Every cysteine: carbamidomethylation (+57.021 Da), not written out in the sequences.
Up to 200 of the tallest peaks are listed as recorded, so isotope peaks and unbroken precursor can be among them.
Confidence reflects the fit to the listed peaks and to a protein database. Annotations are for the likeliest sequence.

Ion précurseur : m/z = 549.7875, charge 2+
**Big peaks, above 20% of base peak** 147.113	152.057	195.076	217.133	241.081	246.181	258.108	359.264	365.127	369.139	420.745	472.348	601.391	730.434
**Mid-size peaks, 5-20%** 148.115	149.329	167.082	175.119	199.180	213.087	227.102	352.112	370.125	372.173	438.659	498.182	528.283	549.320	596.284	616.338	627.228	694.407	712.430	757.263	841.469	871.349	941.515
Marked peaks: 147.113 [y1 +K] | 246.181 [y2 +V] | 359.264 [y3 +I] | 472.348 [y4 +L] | 601.391 [y5 +E] | 730.434 [y6 +E] | 241.081 [b2 +(pyro)-QE] | 369.139 [b3 +Q] | 498.182 [b4 +E] | 627.228 [b5 +E] | 712.430 [y6-H2O] | 841.469 [y7-NH3] | 420.745 [y7-H2O^2] | 352.112 [b3-NH3] | 213.087 [a2] | 258.108 [internal-EQ] | 372.173 [internal-EEL] | 148.115 [y1 M+1]
Top candidate: (pyro)-QEQEELIVK [confident, 99%]
PTMs: cyclisation to pyroglutamate on the N-terminus | Formula: C48H79N11O18 | Monoisotopic mass: 1097.5605 Da | Precursor mass error: -0.0 ppm | Explained intensity: 65% | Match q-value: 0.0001 | Taxon: Caenorhabditis elegans

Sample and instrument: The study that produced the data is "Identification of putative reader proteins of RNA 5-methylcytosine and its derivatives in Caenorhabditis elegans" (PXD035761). Taxon: Caenorhabditis elegans. Sample conditions: material: whole worm lysate, RNA bait pulldown; time: gravid adult; medium: NGM plates with E. coli HB101. Proteolysis was carried out with trypsin. The measurements were made on Q Exactive. Where isotope peaks gave a fragment's charge, it was converted to its singly charged m/z.